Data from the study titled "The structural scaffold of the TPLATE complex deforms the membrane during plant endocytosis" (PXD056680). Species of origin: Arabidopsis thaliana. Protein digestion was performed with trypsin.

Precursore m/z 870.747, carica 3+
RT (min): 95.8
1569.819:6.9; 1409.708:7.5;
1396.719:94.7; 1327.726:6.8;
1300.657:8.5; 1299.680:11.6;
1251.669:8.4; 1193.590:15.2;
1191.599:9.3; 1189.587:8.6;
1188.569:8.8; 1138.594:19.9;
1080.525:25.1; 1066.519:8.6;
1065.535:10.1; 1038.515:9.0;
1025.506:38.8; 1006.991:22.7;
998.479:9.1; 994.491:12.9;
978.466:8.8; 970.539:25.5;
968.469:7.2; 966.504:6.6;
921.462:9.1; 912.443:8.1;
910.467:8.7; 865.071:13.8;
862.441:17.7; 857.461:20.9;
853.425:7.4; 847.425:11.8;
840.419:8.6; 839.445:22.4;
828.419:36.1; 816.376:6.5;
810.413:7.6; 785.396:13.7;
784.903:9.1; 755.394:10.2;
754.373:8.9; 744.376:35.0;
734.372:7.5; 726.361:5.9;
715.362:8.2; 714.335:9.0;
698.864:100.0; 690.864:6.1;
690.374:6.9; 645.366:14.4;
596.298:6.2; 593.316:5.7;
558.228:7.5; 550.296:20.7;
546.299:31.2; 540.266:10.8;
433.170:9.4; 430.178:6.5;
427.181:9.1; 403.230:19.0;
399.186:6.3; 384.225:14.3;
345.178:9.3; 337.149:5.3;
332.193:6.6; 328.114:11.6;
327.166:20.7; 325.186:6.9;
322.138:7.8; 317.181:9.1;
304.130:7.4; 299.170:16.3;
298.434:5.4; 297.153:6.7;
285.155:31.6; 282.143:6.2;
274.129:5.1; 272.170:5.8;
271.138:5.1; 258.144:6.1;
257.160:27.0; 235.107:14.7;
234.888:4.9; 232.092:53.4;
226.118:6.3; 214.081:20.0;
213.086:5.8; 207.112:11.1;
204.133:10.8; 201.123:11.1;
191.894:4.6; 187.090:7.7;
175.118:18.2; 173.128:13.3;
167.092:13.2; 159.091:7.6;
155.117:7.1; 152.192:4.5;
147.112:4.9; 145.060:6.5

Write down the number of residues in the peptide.
Length: 24 residues.

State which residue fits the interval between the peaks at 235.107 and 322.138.
The match is serine (S): gap 87.031, residue mass 87.032.

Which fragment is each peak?
| m/z | ion |
|---|---|
| 175.118 | y1 |
| 546.299 | y6 |
| 645.366 | y7 |
| 839.445 | y8 |
| 1025.506 | y10 |
| 1138.594 | y11 |
| 1251.669 | y12 |
| 690.864 | y13^2 |
| 734.372 | y14^2 |
| 784.903 | y15^2 |
| 828.419 | y16^2 |
| 921.462 | y17^2 |
| 1006.991 | y19^2 |
| 1080.525 | y20^2 |
| 1188.569 | y22^2 |
| 235.107 | b2 |
| 322.138 | b3 |
| 257.160 | y2-NH3 |
| 912.443 | y17-H2O^2 |
| 998.479 | y19-NH3^2 |
| 304.130 | b3-H2O |
| 433.170 | b4-H2O |
| 207.112 | a2 |
| 865.071 | prec-NH3^3 |
| 258.144 | internal SAV |
| 159.091 | Imm-W |

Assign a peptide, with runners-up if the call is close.
#1 YASEFGNWSTSELLGEH(cam)VGGSAVR [strong]